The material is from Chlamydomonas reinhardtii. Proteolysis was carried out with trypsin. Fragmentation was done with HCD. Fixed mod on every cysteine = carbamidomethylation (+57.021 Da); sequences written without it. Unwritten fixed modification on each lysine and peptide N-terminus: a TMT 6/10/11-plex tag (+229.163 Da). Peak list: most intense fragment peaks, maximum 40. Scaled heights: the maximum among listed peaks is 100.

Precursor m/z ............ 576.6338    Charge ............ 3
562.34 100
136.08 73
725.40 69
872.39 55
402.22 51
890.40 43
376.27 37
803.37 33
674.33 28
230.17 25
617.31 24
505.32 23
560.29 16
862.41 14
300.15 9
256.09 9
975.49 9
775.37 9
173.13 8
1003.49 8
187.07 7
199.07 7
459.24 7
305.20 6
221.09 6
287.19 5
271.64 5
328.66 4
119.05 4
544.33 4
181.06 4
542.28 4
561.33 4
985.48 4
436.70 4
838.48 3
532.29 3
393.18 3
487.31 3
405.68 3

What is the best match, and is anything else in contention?
GN[Deamidated]GTGGESIYGEK 0.99

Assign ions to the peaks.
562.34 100 y(3)
136.08 73 imm Y
725.40 69 y(4)
872.39 55 b(8)-H2O
402.22 51 b(2)
890.40 43 b(8)
376.27 37 y(1)
803.37 33 b(7)
674.33 28 b(6)
230.17 25 whole tag
617.31 24 b(5)
505.32 23 y(2)
560.29 16 b(4)
862.41 14 a(8)
300.15 9 none
256.09 9 none
975.49 9 a(9)
775.37 9 a(7)
173.13 8 none
1003.49 8 b(9)
187.07 7 int GE
199.07 7 none
459.24 7 b(3)
305.20 6 none
221.09 6 int YG
287.19 5 b(1)
271.64 5 none
328.66 4 none
119.05 4 none
544.33 4 y(3)-H2O
181.06 4 none
542.28 4 b(4)-H2O
561.33 4 none
985.48 4 b(9)-H2O
436.70 4 none
838.48 3 y(5)
532.29 3 a(4)
393.18 3 none
487.31 3 y(2)-H2O
405.68 3 none

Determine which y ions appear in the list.
y1, y2, y3, y4 and y5.

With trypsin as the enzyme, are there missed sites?
Zero missed sites.